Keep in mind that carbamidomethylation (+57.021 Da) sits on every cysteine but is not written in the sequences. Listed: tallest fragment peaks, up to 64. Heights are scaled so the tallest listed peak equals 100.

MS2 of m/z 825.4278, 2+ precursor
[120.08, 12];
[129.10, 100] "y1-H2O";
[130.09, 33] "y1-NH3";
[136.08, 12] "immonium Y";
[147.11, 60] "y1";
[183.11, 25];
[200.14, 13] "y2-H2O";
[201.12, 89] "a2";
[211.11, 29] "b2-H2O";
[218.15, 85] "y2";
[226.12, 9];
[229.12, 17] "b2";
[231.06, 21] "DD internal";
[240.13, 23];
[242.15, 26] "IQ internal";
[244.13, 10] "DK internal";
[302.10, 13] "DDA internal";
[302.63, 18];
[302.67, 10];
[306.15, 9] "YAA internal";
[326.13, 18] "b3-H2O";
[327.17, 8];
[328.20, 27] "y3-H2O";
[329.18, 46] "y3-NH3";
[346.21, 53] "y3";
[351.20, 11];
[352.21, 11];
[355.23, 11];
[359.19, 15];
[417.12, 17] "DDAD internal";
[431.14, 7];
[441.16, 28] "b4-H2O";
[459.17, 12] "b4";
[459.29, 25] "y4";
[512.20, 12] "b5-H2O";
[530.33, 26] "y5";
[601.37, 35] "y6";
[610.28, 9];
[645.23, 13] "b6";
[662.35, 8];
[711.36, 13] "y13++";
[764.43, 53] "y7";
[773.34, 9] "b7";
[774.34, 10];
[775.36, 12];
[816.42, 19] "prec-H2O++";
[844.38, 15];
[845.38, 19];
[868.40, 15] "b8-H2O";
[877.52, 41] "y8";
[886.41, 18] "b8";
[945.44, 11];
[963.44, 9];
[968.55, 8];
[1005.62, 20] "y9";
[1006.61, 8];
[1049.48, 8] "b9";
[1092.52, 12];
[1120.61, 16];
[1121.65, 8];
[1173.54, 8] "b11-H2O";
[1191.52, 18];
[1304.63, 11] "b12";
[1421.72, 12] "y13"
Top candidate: EVDDADKLYAAIQAK (99%)
Chemical formula: C72H116N18O26
Calculated mass: 1648.8308 Da
Intensity explained: 76%
Source protein: monodehydroascorbate reductase (NADH) (LOC100825974, I1IT00)
Location: 148-162
Organism: Brachypodium distachyon

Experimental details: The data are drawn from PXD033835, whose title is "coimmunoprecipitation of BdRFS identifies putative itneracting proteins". This sample is of Brachypodium distachyon origin. Conditions of this sample: material: leaf; health: healthy; extract: co-immunoprecipitation eluate, in-gel trypsin digest. The enzyme used for digestion was trypsin. Spectra were acquired by HCD fragmentation; the instrument was Q Exactive HF.